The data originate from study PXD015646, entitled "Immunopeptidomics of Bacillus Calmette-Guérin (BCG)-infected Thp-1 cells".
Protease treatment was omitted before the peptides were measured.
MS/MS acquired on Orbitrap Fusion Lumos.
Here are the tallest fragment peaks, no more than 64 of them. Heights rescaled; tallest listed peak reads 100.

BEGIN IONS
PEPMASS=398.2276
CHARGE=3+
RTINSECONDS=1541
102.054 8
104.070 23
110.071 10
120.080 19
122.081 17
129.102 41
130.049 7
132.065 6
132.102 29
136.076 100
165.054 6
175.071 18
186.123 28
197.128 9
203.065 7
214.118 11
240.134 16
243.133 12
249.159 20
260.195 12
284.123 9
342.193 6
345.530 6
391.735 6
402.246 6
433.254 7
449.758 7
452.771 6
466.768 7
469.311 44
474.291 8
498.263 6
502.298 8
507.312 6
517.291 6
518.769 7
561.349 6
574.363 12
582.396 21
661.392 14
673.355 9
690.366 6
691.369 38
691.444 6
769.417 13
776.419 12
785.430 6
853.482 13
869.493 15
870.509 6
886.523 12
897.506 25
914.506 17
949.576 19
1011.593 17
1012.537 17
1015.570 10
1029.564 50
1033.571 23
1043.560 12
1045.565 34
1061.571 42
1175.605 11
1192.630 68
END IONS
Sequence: YLRKKNEEL
Confidence in the match: almost certain
Molecular formula: C53H89N15O16; Theoretical neutral mass: 1191.6612 Da; Cleavages seen: 5 of 8; Protein match: Pyridoxine-5'-phosphate oxidase (PNPO, Q9NVS9); Residues: 183-191; Precursor neutral mass: 1191.661 Da
Peak assignments: 132.10 [y1], 433.25 [b3], 561.35 [b4], 402.25 [b6^2+], 466.77 [b7^2+], 1061.57 [b8], 243.13 [y2-18], 449.76 [y7-18^2+], 1011.59 [y8-18], 1043.56 [b8-18], 249.16 [a2], 1033.57 [a8], 102.05 [Imm-E], 136.08 [Imm-Y]